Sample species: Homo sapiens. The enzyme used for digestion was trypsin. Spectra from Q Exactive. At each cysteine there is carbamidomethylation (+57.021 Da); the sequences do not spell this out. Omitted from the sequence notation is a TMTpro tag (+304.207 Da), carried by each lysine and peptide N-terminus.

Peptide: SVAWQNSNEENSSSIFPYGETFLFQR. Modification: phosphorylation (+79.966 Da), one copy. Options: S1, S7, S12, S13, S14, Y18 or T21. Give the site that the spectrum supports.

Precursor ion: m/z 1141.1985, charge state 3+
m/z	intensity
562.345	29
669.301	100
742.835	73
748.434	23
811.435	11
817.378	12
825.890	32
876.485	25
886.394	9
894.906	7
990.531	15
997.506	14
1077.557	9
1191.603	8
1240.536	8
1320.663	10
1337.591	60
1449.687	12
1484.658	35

Site: Y18. Peptide: SVAWQNSNEENSSSIFPY(+79.97)GETFLFQR. The fragment evidence, y6 at 811.435 and y8 at 997.506, agrees with Y18 but not with T21. y10²⁺ at 669.301, y11²⁺ at 742.835 and y11 at 1484.658 can be explained by Y18 but not by S14. Ion evidence (y10²⁺ at 669.301, y11²⁺ at 742.835 and y11 at 1484.658) fits Y18, not S13.

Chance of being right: 99%
Fragment assignments: 562.345 = b3 | 669.301 = y10²⁺ | 742.835 = y11²⁺ | 748.434 = b4 | 811.435 = y6 | 876.485 = b5 | 886.394 = y14²⁺ | 990.531 = b6 | 997.506 = y8 | 1077.557 = b7 | 1191.603 = b8 | 1240.536 = y9 | 1320.663 = b9 | 1337.591 = y10 | 1449.687 = b10 | 1484.658 = y11